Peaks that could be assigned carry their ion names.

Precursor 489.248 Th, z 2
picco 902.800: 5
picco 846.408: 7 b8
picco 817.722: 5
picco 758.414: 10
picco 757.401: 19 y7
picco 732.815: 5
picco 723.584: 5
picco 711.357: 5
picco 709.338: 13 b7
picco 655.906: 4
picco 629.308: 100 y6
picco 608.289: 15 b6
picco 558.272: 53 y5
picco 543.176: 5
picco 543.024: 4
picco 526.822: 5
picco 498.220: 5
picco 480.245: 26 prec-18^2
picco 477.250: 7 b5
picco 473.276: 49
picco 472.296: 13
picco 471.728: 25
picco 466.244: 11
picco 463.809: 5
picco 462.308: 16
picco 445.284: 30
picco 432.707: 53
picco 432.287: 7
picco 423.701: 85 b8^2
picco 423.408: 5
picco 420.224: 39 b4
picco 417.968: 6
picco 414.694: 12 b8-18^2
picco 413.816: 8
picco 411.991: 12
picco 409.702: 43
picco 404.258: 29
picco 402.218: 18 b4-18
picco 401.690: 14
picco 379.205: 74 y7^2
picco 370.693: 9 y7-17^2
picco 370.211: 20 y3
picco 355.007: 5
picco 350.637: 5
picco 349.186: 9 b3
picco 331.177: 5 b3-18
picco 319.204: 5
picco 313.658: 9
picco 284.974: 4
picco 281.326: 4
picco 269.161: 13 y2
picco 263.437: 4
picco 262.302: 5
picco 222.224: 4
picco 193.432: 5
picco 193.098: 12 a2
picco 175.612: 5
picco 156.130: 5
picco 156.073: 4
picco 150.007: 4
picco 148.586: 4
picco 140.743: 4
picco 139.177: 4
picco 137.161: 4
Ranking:
1. GYKAGMTHI (99%)
Chemical formula: C43H68N12O12S; Backbone bonds with an ion: 7 of 8; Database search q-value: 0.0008; From protein: Large ribosomal subunit protein uL3 (RPL3, P39023); Species: Homo sapiens; Precursor neutral mass: 976.481 Da; Residues the ladder does not order: G1-Y2

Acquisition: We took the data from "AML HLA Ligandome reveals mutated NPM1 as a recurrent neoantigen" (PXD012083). The material is from Homo sapiens. The sample: material: peripheral blood mononuclear cells; clinical group: acute myeloid leukemia; extract: HLA-bound peptides (immunoprecipitation). Was there a digestion step? No, the peptides were measured without protease treatment. Peptides were fragmented with CID.